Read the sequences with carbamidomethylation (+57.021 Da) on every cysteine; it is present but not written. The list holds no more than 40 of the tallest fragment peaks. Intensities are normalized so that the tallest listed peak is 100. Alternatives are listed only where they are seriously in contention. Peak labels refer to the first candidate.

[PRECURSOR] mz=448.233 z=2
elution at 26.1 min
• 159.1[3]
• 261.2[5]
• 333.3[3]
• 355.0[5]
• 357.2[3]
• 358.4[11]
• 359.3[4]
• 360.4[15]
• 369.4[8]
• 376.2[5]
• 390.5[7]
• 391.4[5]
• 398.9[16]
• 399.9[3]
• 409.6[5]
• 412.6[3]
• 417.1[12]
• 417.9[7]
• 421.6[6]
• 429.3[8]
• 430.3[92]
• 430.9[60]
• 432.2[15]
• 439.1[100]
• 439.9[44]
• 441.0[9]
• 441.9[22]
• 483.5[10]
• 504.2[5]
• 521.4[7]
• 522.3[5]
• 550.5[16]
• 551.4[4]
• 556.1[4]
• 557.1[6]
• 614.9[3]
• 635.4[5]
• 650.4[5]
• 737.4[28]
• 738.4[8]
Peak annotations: [(159.1, "b2"), (261.2, "y2"), (360.4, "y6-H2O^2"), (369.4, "y6^2"), (439.1, "prec-H2O^2"), (521.4, "y4"), (635.4, "b6"), (650.4, "y5"), (737.4, "y6"), (738.4, "y6+i")]
Sequence: GTSEFLNK
Reliability: very strong, 98%
Modified residues: none; Bond coverage: 4 of 7; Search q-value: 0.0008; From protein: Endoplasmin (HSP90B1, P14625); Location: 170-177; Termini: one end was not made by the enzyme; Stretches of unproven order: G1-T2, F5-L6, N7-K8

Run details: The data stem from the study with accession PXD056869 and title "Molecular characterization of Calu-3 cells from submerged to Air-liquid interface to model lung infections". This sample is of Homo sapiens origin. Sample details: strain: Calu-3; material: lung epithelial cells. The peptides result from digestion with trypsin. Measured on LTQ Orbitrap Velos (CID). Fragment masses are of low resolution, good to about 0.5 m/z.